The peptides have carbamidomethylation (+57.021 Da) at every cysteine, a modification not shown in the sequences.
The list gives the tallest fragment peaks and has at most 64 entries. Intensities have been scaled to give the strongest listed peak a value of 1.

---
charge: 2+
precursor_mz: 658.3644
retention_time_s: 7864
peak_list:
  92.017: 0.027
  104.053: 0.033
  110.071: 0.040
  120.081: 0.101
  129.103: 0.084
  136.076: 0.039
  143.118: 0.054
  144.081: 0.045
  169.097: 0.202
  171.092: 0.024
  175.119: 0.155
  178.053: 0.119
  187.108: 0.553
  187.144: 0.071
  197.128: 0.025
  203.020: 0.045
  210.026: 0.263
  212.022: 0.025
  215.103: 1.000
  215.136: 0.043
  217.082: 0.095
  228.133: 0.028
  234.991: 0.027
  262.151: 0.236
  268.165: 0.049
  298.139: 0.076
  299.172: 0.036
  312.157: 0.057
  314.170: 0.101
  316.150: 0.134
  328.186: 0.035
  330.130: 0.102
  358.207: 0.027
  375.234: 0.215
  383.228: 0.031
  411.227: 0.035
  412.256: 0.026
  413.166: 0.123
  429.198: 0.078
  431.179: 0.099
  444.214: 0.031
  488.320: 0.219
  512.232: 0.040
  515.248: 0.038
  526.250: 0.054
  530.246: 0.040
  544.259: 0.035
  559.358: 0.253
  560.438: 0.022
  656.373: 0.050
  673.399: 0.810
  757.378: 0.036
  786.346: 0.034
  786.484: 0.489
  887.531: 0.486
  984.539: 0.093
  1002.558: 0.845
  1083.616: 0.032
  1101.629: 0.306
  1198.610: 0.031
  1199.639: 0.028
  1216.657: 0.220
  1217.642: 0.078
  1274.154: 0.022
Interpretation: VDVDTLNALLSR (0.99)
Bonds covered: 11 of 11 | Neutral mass: 1314.714 Da
Assigned peaks: 215.10 is b2 | 1002.56 is y9 | 673.40 is y6 | 187.11 is a2 | 786.48 is y7 | 887.53 is y8 | 1101.63 is y10 | 559.36 is y5 | 262.15 is y2 | 1216.66 is y11 | 488.32 is y4 | 375.23 is y3 | 175.12 is y1 | 316.15 is VDT internal | 330.13 is DVD internal | 314.17 is b3 | 431.18 is DVDT internal | 217.08 is DT internal | 984.54 is y9-H2O | 429.20 is b4 | 298.14 is VDT-H2O internal | 656.37 is y6-NH3 | 530.25 is b5 | 512.23 is b5-H2O | 757.38 is b7 | 299.17 is LNA internal | 1083.62 is y10-H2O | 228.13 is LN internal | 1199.64 is y11-NH3 | 358.21 is y3-NH3 | 412.26 is LNAL internal

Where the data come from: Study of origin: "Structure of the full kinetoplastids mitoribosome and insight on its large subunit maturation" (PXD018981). Species listed for the study: Leishmania tarentolae and Trypanosoma cruzi cruzi. Digestion enzyme: trypsin. Acquired on Q Exactive.